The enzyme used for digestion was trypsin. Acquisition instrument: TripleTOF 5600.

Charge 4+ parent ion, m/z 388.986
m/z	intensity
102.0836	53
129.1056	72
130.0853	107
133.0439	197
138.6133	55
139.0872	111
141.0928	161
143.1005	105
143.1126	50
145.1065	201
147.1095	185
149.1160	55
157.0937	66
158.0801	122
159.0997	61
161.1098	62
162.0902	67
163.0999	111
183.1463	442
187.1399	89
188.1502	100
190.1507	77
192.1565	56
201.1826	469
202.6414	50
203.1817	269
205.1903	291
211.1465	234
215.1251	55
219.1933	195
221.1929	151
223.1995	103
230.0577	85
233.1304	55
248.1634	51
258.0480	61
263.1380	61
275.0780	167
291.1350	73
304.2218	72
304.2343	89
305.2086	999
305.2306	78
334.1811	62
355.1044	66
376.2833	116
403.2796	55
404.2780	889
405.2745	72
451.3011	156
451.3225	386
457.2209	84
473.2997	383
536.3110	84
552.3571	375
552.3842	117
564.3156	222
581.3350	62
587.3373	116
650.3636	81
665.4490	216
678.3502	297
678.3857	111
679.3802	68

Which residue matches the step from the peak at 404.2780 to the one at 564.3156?
The residue mass of cysteine (C) with carbamidomethylation is 160.0306, which matches the gap of 160.0376.

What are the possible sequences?
[+304.2054]-VC[+57.0215]NPIITK[+304.2054] (99%)

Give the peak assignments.
immonium C(cam) = 133.0439, y_6++++ = 248.1634, cleaved tag = 305.2086, a_1 = 376.2833, b_1 = 404.2780, y_1 = 451.3225, a_2 = 536.3110, y_2 = 552.3571, b_2 = 564.3156, a_3 = 650.3636, y_3 = 665.4490, b_3 = 678.3502